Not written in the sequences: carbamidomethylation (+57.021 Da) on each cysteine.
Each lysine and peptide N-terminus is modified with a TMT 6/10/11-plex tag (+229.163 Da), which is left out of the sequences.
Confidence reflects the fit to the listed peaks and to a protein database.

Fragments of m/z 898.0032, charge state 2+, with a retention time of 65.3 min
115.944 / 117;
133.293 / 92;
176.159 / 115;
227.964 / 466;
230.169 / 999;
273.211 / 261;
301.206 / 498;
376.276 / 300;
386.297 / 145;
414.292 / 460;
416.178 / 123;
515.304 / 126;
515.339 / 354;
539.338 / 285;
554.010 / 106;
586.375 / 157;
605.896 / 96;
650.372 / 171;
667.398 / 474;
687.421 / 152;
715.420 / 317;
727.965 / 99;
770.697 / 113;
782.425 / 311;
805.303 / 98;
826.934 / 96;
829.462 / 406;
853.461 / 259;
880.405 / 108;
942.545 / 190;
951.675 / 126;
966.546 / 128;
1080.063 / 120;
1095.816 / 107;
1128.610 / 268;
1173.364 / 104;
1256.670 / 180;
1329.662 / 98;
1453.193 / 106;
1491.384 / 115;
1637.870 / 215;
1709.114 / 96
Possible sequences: {"ALTAENLADQYK": "99%"}
Modified residues: only the fixed ones | Elemental formula: C74[13C]8H133N17[15N]2O25 | Precursor error: -0.6 ppm | Intensity explained: 70% | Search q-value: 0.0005 | From protein: HL08109p (Acaa, Q9VL70) | Location: 164-175
Annotated peaks:
* 230.169 = whole tag
* 273.211 = a1
* 301.206 = b1
* 376.276 = y1
* 386.297 = a2
* 414.292 = b2
* 416.178 = int(TAEN)
* 515.339 = b3
* 539.338 = y2
* 586.375 = b4
* 650.372 = y3-NH3
* 667.398 = y3
* 687.421 = a5
* 715.420 = b5
* 782.425 = y4
* 829.462 = b6
* 853.461 = y5
* 942.545 = b7
* 966.546 = y6
* 1128.610 = b9
* 1256.670 = b10

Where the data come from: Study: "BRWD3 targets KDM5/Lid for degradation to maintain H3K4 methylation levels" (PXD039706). The sample was sourced from Drosophila melanogaster. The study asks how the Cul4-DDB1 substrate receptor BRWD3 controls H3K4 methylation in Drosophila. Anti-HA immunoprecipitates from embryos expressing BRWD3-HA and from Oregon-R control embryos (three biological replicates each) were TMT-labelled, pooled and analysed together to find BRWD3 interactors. Digestion of the proteins employed trypsin. MS2 spectra: HCD, acquired on Orbitrap Fusion.